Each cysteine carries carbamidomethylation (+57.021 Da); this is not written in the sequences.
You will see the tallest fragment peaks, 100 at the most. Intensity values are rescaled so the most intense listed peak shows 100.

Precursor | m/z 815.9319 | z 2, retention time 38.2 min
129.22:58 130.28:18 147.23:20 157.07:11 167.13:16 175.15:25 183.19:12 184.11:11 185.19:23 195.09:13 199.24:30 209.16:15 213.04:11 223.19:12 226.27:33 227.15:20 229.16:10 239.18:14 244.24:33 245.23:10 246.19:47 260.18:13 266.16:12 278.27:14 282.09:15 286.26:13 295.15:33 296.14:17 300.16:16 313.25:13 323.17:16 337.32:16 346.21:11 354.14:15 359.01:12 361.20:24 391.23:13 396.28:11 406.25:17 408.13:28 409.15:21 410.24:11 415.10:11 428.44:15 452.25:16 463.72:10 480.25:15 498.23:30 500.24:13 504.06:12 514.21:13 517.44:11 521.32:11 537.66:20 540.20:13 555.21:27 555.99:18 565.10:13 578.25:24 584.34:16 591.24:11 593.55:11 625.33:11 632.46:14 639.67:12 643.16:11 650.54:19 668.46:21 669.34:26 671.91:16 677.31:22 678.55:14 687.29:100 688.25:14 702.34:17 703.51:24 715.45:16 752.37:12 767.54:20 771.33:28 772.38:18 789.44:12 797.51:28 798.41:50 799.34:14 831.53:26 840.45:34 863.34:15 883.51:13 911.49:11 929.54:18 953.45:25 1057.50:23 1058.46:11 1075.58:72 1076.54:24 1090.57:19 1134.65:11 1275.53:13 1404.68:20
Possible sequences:
1) KDPSQPFYLGHTIK: 99%
Formula: C76H115N19O21
Calculated mass: 1629.8515 Da
Explained intensity: 21%
Cleavages seen: 9 of 13
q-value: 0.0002
Organism: Homo sapiens
What each peak is: 147.23: y1 +K, 260.18: y2 +I, 361.20: y3 +T, 498.23: y4 +H, 555.21: y5 +G, 668.46: y6 +L, 831.53: y7 +Y, 1075.58: y9 +PF, 244.24: b2 +KD, 129.22: y1-H2O, 480.25: y4-H2O, 226.27: b2-H2O, 323.17: b3-H2O, 313.25: a3, 625.33: a6

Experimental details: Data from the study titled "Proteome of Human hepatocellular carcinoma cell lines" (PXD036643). The sample material stems from Homo sapiens. The proteins were cleaved with trypsin. These are HCD spectra acquired on Q Exactive HF. Fragment masses are of low resolution, good to about 0.5 m/z.